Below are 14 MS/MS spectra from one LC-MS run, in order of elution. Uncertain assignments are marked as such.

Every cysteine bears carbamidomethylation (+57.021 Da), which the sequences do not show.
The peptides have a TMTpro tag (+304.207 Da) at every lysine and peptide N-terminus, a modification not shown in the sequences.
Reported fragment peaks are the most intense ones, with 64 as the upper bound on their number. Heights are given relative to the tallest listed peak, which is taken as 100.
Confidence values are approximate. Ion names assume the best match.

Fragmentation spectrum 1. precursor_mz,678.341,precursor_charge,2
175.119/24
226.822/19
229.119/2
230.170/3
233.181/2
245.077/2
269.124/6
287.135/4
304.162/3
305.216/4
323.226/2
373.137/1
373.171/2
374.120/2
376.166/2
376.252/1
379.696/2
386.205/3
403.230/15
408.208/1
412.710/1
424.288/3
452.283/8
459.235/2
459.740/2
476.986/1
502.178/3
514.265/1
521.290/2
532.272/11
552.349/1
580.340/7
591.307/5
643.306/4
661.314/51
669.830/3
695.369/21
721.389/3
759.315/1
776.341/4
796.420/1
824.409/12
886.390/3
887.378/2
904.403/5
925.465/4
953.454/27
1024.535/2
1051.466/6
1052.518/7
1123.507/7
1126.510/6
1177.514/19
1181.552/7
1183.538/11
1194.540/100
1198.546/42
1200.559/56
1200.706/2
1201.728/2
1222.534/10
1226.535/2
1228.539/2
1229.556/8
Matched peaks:
ion	m/z
y1 +R	175.119
y2 +Q[Deamidated]	304.162
y3 +V	403.230
y4 +E	532.272
y5 +E	661.314
y6 +D	776.341
y7 +Q	904.403
b1 +F	452.283
b2 +Q	580.340
b3 +D	695.369
b4 +E	824.409
b5 +E	953.454
b6 +V	1052.518
y2-17	287.135
y3-17	386.205
y4-18	514.265
y5-18	643.306
y6-17	759.315
y7-18	886.390
y7-17	887.378
a1	424.288
a2	552.349
a4	796.420
precursor-17(2+)	669.830
int QDE	373.137
int DEE	374.120
int QDEE	502.178
cleaved tag	305.216
Peptide call: FQDEEVQ[Deamidated]R, secure, 99%
Modifications: deamidation on Q7 | Cleavages seen: 7 of 7 | Order not shown by the fragments: none

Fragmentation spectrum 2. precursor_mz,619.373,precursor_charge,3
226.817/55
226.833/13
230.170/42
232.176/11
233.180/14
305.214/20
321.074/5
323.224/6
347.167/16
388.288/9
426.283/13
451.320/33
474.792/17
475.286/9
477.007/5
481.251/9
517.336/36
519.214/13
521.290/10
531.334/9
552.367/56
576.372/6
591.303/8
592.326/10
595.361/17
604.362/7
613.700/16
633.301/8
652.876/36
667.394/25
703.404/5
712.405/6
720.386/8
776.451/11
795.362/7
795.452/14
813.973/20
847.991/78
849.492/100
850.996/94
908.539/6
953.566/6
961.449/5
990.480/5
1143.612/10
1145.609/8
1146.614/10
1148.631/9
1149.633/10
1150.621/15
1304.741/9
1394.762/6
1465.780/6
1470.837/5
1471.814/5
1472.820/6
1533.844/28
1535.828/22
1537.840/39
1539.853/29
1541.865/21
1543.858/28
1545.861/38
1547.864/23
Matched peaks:
ion	m/z
y1 +K	451.320
y2 +T	552.367
y3 +D	667.394
y4 +Q	795.452
y5 +L	908.539
b2(2+) +KN	426.283
b3(2+) +N[Ammonia-loss]	474.792
b4(2+) +L	531.334
b5(2+) +Q	595.361
b6 +D	1304.741
b6(2+)	652.876
b7(2+) +T	703.404
precursor-17(3+)	613.700
cleaved tag	305.214
Peptide call: KNN[Ammonia-loss]LQDTK, favoured, 70%

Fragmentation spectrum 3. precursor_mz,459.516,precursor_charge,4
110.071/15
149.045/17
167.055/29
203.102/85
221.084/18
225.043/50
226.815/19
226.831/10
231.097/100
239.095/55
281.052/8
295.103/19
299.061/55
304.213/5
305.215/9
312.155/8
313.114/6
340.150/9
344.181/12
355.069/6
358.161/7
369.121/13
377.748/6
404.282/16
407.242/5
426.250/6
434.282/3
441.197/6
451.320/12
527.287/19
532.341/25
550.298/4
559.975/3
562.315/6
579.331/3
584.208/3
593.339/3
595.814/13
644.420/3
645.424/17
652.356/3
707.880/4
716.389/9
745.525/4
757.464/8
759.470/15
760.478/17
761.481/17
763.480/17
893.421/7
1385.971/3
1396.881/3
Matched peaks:
ion	m/z
y2(2+) +KR	304.213
y4(2+) +DE	426.250
y5(2+) +W[Oxidation]	527.287
y6(2+) +H	595.814
y7(2+) +L	652.356
y8(2+) +Q	716.389
b1 +V	404.282
b2 +Q	532.341
b3 +L	645.424
b6(2+) +HW[Oxidation]D	550.298
y8-17(2+)	707.880
immonium H	110.071
cleaved tag	305.215
Peptide call: VQLHW[Oxidation]DEKR, favoured, 75%

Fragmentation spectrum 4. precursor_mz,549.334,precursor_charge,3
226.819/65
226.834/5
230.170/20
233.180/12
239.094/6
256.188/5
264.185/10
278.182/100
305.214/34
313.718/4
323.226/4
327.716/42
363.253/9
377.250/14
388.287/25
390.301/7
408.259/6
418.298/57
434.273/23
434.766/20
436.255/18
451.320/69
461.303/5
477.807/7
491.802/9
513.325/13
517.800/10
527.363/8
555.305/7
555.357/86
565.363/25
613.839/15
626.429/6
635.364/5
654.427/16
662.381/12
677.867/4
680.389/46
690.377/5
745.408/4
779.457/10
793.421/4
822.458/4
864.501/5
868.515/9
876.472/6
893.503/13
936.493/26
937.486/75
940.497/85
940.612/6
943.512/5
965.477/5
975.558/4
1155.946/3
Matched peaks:
ion	m/z
y1 +K	451.320
y2 +N	565.363
y3 +N[Deamidated]	680.389
y4 +V	779.457
y5 +N	893.503
b1 +I	418.298
b2 +H	555.357
b2(2+)	278.182
b3 +V	654.427
b3(2+)	327.716
b4(2+) +V	377.250
b5(2+) +N	434.273
y3-18	662.381
y5-17	876.472
a1	390.301
a2	527.363
a3	626.429
cleaved tag	305.214
Peptide call: IHVVNVN[Deamidated]NK, probable, 95%
Modifications: deamidation on N7 | Cleavages seen: 8 of 8 | Order not shown by the fragments: none

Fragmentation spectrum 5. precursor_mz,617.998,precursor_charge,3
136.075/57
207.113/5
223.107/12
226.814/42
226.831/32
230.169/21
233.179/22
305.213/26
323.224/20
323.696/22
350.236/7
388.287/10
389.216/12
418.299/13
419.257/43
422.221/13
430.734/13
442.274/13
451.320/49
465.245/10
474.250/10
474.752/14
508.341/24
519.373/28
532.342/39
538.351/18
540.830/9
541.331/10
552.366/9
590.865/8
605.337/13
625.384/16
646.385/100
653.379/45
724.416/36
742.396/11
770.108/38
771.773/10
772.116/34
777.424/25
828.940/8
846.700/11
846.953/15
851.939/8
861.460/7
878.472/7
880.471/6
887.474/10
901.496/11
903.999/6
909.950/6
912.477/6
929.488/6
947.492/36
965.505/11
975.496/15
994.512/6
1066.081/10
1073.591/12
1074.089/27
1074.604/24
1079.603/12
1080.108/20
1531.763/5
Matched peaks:
ion	m/z
y1 +K	451.320
y2 +S	538.351
y3 +S[Formyl]	653.379
y4 +A	724.416
y5 +Y	887.474
b1 +N	419.257
b2 +I	532.342
b3 +N	646.385
b4 +M	777.424
b5 +T	878.472
b6 +S	965.505
b6-18	947.492
immonium Y	136.075
cleaved tag	305.213
Peptide call: NINMTSYAS[Formyl]SK, probable, 85%
Modifications: formylation on S9 | Cleavages seen: 10 of 10 | Order not shown by the fragments: none

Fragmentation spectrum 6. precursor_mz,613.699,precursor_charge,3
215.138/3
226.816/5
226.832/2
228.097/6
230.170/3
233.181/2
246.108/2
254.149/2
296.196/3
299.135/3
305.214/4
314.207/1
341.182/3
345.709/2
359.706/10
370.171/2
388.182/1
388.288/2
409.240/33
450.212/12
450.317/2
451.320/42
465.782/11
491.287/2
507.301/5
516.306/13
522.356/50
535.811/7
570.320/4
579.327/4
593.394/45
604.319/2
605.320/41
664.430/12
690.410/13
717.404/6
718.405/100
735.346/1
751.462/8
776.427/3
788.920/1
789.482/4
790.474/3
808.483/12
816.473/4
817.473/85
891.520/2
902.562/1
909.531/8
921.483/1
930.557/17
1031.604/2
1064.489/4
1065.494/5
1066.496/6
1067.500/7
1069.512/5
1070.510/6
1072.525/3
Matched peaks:
ion	m/z
y1 +K	451.320
y2 +A	522.356
y3 +A	593.394
y4 +A	664.430
y5 +S	751.462
y6 +G	808.483
y7 +T	909.531
b4	605.320
b5 +I	718.405
b6 +V	817.473
b7 +L	930.557
b8 +T	1031.604
y6-18	790.474
y7-18	891.520
a5	690.410
a6	789.482
a7	902.562
int LT	215.138
int TGS-18	228.097
int TGS	246.108
int VLT-18	296.196
int VLT	314.207
cleaved tag	305.214
Peptide call: S[Formyl]AGGIVLTGSAAAK, probable, 85%
Modifications: formylation on S1 | Cleavages seen: 10 of 13 | Order not shown by the fragments: S1-G4

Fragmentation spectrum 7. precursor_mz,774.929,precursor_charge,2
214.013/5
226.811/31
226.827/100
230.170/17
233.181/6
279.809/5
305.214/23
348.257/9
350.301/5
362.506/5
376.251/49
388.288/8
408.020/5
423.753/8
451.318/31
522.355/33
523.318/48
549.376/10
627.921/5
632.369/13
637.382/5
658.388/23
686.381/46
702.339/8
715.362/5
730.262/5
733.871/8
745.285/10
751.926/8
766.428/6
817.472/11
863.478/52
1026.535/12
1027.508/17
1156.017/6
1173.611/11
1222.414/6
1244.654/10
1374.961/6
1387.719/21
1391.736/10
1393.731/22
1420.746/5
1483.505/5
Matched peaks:
ion	m/z
y1 +K	451.318
y2 +A	522.355
y3 +D	637.382
y4 +T[Formyl]	766.428
y5 +P	863.478
y6 +Y	1026.535
y7 +F	1173.611
b1 +A	376.251
b2 +F	523.318
b3 +Y	686.381
b6 +PT[Formyl]D	1027.508
a1	348.257
a3	658.388
cleaved tag	305.214
Peptide call: AFYPT[Formyl]DAK, probable, 90%
Modifications: formylation on T5 | Cleavages seen: 7 of 7 | Order not shown by the fragments: none

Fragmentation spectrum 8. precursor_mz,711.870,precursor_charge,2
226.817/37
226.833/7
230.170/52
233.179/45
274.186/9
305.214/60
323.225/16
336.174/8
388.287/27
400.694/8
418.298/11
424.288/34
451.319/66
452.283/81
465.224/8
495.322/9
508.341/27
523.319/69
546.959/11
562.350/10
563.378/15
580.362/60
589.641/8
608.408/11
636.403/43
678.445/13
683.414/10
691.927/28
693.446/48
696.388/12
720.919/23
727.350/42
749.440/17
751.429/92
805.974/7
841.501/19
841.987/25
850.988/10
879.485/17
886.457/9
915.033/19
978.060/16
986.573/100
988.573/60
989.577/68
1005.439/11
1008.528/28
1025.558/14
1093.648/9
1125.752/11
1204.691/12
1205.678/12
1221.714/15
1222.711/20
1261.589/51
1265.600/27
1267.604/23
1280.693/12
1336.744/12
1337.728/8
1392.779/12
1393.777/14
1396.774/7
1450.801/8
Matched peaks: no assignments
Peptide call: unassigned

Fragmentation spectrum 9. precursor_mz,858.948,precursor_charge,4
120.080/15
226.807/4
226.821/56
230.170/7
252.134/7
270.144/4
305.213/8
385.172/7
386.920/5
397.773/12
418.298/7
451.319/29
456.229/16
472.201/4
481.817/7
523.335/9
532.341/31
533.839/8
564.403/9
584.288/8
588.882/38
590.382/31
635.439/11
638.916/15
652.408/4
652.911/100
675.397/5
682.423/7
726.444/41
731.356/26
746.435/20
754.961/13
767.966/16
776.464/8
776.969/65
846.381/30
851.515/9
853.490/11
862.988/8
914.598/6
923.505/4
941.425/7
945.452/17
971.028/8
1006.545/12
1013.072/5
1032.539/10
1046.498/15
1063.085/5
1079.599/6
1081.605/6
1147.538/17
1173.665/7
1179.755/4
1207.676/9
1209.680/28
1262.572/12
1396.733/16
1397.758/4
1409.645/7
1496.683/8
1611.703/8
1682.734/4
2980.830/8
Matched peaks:
ion	m/z
y4	456.229
y5 +Q	584.288
y6 +F	731.356
y7 +D	846.381
y8 +V	945.452
y9 +T	1046.498
y10 +T	1147.538
y11 +D	1262.572
y12 +F	1409.645
y13 +S	1496.683
y14 +N[Deamidated]	1611.703
y15 +A	1682.734
b2(2+) +GK	397.773
b4(2+) +PA	481.817
b5(2+) +T	532.341
b6(2+) +L	588.882
b7(2+) +Q	652.911
b8(2+) +F	726.444
b9(2+) +T	776.969
b5-18(2+)	523.335
b9-18(2+)	767.966
int PAT-18	252.134
int PAT	270.144
int PTAN[Deamidated]	385.172
int PTAN[Deamidated]S	472.201
immonium F	120.080
cleaved tag	305.213
Peptide call: GKPATLQFTPTAN[Deamidated]SFDTTVDFQGSHR, secure, 98%
Modifications: deamidation on N13 | Cleavages seen: 19 of 25 | Order not shown by the fragments: G1-K2, P3-A4, P10-T11, G23-R26

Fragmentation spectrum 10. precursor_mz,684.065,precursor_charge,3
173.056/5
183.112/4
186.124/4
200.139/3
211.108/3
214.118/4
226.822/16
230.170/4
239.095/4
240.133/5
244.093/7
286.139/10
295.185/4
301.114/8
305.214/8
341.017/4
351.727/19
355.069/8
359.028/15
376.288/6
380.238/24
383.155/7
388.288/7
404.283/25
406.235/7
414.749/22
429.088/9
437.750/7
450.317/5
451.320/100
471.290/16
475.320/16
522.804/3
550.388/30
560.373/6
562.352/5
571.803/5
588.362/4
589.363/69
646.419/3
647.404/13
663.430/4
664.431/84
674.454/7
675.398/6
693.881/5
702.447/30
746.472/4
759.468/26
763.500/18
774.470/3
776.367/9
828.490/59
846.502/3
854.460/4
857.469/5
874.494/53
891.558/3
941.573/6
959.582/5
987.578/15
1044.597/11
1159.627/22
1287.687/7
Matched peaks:
ion	m/z
y1 +K	451.320
y2 +V	550.388
y3 +N	664.431
y4 +V	763.500
y5 +Q	891.558
b1 +V	404.283
b2 +A	475.320
b3 +N	589.363
b4 +L	702.447
b5 +G	759.468
b6 +S[Formyl]	874.494
b7 +L	987.578
b8 +G	1044.597
b9 +D	1159.627
b10 +Q	1287.687
y3-18	646.419
y3-17	647.404
y4-17	746.472
b6-17	857.469
a1	376.288
a4	674.454
a6	846.502
a7	959.582
int GS[Formyl]	173.056
int VN-28	186.124
int VN	214.118
int DQ	244.093
int LGS[Formyl]	286.139
int GDQ	301.114
cleaved tag	305.214
Peptide call: VANLGS[Formyl]LGDQVNVK, probable, 85%
Modifications: formylation on S6 | Cleavages seen: 13 of 13 | Order not shown by the fragments: none

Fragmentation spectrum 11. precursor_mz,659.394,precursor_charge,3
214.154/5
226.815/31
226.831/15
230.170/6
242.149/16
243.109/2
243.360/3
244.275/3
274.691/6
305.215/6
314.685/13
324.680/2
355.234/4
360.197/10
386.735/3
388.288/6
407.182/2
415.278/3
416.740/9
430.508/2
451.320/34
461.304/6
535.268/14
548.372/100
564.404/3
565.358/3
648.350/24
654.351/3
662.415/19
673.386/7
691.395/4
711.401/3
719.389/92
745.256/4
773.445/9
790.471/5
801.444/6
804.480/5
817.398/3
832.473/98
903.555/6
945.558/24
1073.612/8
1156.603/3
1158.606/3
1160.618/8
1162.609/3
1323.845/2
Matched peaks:
ion	m/z
y1 +K	451.320
y2 +P	548.372
y2(2+)	274.691
y3 +N	662.415
y4 +Q	790.471
y5 +I	903.555
b2 +S[Formyl]D	535.268
b3 +I	648.350
b4 +A	719.389
b5 +L	832.473
b6 +I	945.558
b7 +Q	1073.612
y4-17	773.445
a4	691.395
a5	804.480
int IQ-28	214.154
int IQ	242.149
int QN	243.109
int LIQ	355.234
cleaved tag	305.215
Peptide call: S[Formyl]DIALIQIQNPK, probable, 90%
Modifications: formylation on S1 | Cleavages seen: 10 of 11 | Order not shown by the fragments: S1-D2

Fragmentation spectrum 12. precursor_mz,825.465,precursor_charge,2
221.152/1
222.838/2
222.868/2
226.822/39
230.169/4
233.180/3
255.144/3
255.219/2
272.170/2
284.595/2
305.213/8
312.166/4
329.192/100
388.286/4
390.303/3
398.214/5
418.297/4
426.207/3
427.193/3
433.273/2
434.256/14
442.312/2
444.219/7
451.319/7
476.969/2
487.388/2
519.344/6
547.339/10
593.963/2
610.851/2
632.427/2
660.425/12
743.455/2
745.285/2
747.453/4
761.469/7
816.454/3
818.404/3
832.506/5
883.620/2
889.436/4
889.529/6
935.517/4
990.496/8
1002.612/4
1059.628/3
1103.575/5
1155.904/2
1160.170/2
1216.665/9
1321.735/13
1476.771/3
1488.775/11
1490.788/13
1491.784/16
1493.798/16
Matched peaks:
ion	m/z
y2 +PR	272.170
y3 +G	329.192
y4 +N[Deamidated]	444.219
y10	990.496
y11 +L	1103.575
y12 +L	1216.665
b1 +E	434.256
b2 +L	547.339
b3 +L	660.425
b4 +T	761.469
b5 +A	832.506
b6 +G	889.529
b7 +L	1002.612
b8 +G	1059.628
b10 +FN[Deamidated]	1321.735
y2-17	255.144
y3-17	312.166
y4-18	426.207
y4-17	427.193
b4-18	743.455
a2	519.344
a3	632.427
precursor-18(2+)	816.454
cleaved tag	305.213
Peptide call: ELLTAGLGFN[Deamidated]GPR, secure, 99%
Modifications: deamidation on N10 | Cleavages seen: 11 of 12 | Order not shown by the fragments: P12-R13

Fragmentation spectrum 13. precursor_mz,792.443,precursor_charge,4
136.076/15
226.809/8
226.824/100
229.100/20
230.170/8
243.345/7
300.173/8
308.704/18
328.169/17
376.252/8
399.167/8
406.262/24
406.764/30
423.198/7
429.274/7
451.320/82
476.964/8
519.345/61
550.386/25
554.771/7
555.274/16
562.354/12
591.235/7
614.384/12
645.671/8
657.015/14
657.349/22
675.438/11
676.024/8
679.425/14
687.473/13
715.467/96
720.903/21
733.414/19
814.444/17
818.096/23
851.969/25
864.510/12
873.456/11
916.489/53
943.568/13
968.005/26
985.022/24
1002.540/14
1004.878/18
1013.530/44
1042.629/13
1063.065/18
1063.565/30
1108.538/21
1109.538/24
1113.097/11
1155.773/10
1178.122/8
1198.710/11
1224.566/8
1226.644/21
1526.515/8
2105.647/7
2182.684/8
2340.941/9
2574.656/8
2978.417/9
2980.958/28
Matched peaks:
ion	m/z
y1 +K	451.320
y2 +V	550.386
y3 +E	679.425
y5 +GQ	864.510
y11(2+)	720.903
y13(2+) +YV	851.969
y14(2+) +E	916.489
y15(2+) +H	985.022
y15(3+)	657.015
y16(2+) +G	1013.530
y16(3+)	676.024
y17(2+) +V	1063.065
y19(2+) +MV	1178.122
y20(2+) +P	1226.644
y20(3+)	818.096
b1 +T	406.262
b2 +I	519.345
b4 +PV	715.467
b6 +PM	943.568
b7 +V	1042.629
b9 +VG	1198.710
b12(2+) +HEY	814.444
b15(2+) +VGE[Cation:Na]	968.005
a4	687.473
int PM	229.100
int VPM	328.169
int VGHE	423.198
immonium Y	136.076
y15(3+) iso1	657.349
y17(2+) iso1	1063.565
Peptide call: TIPVPMVVGHEYVGEVVGIGQEVK with a sodium ion in place of a proton (+21.982 Da) (unlocalised), probable, 90%

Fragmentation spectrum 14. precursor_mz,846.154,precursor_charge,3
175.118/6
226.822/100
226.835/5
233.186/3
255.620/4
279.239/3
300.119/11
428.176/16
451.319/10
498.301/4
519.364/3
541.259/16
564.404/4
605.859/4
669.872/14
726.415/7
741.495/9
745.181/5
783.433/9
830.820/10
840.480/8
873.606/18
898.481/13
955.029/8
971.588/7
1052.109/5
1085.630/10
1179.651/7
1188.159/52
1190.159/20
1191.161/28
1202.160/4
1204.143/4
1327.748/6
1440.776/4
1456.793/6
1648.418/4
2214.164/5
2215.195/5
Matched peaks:
ion	m/z
y1 +R	175.118
y6	741.495
y8 +TE	971.588
y9 +N	1085.630
y11 +EL	1327.748
y12 +E	1456.793
y15(2+) +KS[Formyl]V	1052.109
b6(2+)	669.872
b7(2+) +L	726.415
b8(2+) +N	783.433
b10(2+) +TE	898.481
b11(2+) +L	955.029
y4-17	498.301
precursor-17(3+)	840.480
Peptide call: EKS[Formyl]VEELNTELLNLLR, probable, 85%
Modifications: formylation on S3 | Cleavages seen: 9 of 15 | Order not shown by the fragments: K2-V4, T9-E10, L12-L15

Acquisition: Proteins were proteolysed with trypsin. The mass spectrometer was Orbitrap Fusion Lumos.